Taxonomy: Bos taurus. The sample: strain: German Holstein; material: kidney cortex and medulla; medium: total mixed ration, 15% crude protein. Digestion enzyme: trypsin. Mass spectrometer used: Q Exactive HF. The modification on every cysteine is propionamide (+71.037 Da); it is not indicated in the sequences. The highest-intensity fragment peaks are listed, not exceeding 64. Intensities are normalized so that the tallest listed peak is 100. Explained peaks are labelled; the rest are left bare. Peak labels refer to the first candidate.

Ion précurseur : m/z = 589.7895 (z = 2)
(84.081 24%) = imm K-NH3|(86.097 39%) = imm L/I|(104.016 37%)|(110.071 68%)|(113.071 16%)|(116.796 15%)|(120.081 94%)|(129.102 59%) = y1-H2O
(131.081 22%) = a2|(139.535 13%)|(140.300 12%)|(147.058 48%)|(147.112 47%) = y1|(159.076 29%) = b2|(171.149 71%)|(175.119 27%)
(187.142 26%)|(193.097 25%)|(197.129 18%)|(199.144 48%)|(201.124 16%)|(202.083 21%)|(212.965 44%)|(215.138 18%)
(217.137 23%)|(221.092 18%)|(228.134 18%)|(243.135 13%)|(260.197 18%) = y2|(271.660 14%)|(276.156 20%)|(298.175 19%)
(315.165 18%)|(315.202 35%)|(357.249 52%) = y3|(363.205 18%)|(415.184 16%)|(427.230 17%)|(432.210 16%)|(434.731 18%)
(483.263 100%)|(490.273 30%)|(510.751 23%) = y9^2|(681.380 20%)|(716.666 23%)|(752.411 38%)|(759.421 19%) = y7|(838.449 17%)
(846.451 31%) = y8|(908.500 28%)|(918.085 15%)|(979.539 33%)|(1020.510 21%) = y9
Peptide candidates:
1. GTCSDSSLPLK [0.99]
PTMs: only the fixed ones
Explained intensity: 25%
From protein: CD93 molecule (CD93, E1BGJ5)
Residues: 101-111
Neutral mass: 1177.564 Da
Order not fixed by the main ion series: G1-T2, D5-L8
Further peaks fit a co-eluting peptide: VVAGVANALAHR/2 at m/z 589.34, with y1 = 175.119, b2 = 199.144, y6 = 681.380, y7 = 752.411, y9 = 908.500, y10 = 979.539